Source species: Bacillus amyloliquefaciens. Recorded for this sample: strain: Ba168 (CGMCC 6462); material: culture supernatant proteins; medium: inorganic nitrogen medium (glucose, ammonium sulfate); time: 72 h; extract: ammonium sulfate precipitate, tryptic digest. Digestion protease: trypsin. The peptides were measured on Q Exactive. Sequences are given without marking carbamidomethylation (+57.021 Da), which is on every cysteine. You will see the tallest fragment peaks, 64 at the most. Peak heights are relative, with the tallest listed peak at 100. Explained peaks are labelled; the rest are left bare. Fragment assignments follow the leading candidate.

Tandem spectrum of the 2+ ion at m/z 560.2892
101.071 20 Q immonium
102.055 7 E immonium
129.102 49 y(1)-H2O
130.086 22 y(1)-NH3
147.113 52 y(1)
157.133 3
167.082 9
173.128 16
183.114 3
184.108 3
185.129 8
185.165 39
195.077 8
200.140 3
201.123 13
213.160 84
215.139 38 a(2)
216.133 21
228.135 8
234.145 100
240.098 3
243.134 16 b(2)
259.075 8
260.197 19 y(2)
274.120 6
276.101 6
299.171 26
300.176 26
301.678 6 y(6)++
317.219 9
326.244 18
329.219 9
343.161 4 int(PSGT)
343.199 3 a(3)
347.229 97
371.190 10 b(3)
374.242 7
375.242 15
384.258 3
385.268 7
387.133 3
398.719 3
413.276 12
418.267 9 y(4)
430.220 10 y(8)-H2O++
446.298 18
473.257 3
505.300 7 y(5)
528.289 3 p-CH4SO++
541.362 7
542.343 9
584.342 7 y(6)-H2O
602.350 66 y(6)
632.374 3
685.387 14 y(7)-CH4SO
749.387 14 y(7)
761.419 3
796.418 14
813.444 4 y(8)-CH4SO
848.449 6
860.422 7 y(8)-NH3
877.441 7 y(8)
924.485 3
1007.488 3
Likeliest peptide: LEQM[Oxidation]PSGTLK
Confidence: secure
Formula: C47H82N12O17S | Monoisotopic mass: 1118.5642 Da | Neutral mass: 1118.564 Da